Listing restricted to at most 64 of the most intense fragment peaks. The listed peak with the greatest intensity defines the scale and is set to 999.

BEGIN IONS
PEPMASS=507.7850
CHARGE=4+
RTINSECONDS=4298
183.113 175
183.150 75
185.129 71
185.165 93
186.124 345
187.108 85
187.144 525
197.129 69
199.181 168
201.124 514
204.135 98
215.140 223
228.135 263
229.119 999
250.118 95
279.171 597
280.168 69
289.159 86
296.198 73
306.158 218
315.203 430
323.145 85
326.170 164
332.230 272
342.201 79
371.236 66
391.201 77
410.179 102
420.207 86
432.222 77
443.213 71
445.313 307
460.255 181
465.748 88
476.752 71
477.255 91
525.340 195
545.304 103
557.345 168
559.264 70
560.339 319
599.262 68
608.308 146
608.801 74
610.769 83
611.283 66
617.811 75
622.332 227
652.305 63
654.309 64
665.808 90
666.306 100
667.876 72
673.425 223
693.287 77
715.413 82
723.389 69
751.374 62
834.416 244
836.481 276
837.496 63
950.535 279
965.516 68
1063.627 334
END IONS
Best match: VSHGQLETILNYIDIGKK
Chance of being right: 0.98
Molecular formula: C91H150N24O28
Calculated mass: 2027.1051 Da
Measured neutral mass: 2027.111 Da
Residues the ladder does not order: V1-S2, H3-L6, T8-I9, G16-K18
Ion assignments: 315.20 y3-NH3, 1063.63 y9, 560.34 y5, 445.31 y4, 950.54 y8, 836.48 y7, 332.23 y3, 834.42 b8-H2O, 622.33 b6, 673.43 y6, 306.16 b3-H2O, 410.18 int(SHGQ), 323.15 int(HGQ), 187.11 b2, 342.20 int(IDI), 391.20 int(LNY), 965.52 b9, 751.37 b7

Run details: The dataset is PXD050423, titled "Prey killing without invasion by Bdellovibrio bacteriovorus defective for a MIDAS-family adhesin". The sample: organism: Escherichia coli prey with Bdellovibrio bacteriovorus predator; strain: B. bacteriovorus HD100 Δbd0875 on E. coli S17-1; material: empty bdelloplasts enriched by Percoll gradient; genotype: predator deletion of bd0875 (MIDAS adhesin). For digestion, trypsin was used. Instrument and fragmentation method: Q Exactive, HCD.